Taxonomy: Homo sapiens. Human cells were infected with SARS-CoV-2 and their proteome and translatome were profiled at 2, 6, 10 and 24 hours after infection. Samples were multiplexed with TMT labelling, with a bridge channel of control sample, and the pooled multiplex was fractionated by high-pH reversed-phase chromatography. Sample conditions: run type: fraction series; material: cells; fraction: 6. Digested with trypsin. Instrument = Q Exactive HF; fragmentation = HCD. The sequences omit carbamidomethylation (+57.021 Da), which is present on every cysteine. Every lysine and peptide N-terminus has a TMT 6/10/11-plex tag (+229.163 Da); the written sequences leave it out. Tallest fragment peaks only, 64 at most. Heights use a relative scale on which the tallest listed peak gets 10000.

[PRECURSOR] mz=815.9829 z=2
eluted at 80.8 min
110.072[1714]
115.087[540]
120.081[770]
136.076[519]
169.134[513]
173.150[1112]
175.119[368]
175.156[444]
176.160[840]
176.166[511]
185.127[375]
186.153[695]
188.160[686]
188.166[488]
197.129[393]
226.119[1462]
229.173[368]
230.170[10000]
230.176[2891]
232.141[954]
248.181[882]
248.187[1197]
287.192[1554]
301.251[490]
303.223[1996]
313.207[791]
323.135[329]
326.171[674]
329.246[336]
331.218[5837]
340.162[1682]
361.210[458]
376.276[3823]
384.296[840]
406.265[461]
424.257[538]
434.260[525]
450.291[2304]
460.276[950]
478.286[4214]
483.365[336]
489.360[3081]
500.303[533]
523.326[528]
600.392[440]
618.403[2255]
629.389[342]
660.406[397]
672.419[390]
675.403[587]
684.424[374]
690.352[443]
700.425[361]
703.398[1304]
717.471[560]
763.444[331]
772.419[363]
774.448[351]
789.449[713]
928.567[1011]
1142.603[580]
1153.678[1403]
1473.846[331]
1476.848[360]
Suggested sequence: TFPQNPVELK
Confidence: almost certain, 99%
Modified residues: only the fixed ones
Formula: C70[13C]8H125N15[15N]2O20
Theoretical neutral mass: 1629.9496 Da
Mass error: +1.0 ppm
Explained intensity: 63%
Backbone bonds with an ion: 7 of 9
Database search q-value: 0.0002
Precursor neutral mass: 1629.951 Da
Peak assignments: 376.276 y1; 489.360 y2; 618.403 y3; 717.471 y4; 928.567 y6; 1153.678 y8; 331.218 b1; 478.286 b2; 703.398 b4; 1142.603 b8; 600.392 y3-H2O; 460.276 b2-H2O; 303.223 a1; 450.291 a2; 675.403 a4; 169.134 PV-CO internal; 197.129 PV internal; 226.119 PQ internal; 326.171 PVE internal; 340.162 PQN internal; 120.081 immonium F; 230.170 intact tag